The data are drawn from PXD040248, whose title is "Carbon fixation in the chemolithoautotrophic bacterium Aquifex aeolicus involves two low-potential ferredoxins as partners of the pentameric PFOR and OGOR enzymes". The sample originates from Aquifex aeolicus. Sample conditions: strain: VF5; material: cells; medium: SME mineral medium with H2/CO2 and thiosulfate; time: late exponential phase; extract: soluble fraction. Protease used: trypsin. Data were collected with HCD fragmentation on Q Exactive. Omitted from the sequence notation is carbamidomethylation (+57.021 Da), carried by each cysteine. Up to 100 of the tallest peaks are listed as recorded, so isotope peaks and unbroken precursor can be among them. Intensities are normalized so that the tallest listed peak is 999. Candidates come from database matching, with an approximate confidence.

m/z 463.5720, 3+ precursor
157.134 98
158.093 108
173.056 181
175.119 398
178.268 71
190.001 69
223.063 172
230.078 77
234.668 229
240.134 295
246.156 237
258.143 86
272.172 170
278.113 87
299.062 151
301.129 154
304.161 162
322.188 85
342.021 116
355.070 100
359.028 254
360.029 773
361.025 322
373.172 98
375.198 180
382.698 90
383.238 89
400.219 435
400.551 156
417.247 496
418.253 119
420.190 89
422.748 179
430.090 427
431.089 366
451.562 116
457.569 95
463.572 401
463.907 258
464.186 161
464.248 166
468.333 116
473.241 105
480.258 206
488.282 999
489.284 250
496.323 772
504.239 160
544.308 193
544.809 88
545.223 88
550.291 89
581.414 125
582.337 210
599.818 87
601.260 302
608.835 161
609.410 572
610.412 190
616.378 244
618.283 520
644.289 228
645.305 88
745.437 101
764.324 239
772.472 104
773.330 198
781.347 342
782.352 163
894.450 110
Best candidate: GDEKDVEKAIER
How sure: 99%
Mods: none; Molecular formula: C57H97N17O23; Precursor mass error: -0.1 ppm; Bonds covered: 10 of 11; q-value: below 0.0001; Protein match: Aldehyde dehydrogenase (aldH1, O66573); Measured neutral mass: 1387.694 Da; Order taken from the database: G1-D2
Fragment ions:
* 488.28 = y_4
* 417.25 = y_3
* 400.22 = y_3-NH3
* 463.57 = p+++
* 175.12 = y_1
* 463.91 = p+++ isotope
* 489.28 = y_4 isotope
* 616.38 = y_5
* 644.29 = b_6
* 480.26 = y_8++
* 773.33 = b_7
* 544.31 = y_9++
* 173.06 = b_2
* 422.75 = y_7++
* 304.16 = y_2
* 608.84 = y_10++
* 418.25 = y_3 isotope
* 158.09 = y_1-NH3
* 373.17 = int. DEK
* 457.57 = p-H2O+++
* 544.81 = y_9++ isotope
* 545.22 = b_5
* 599.82 = y_10-H2O++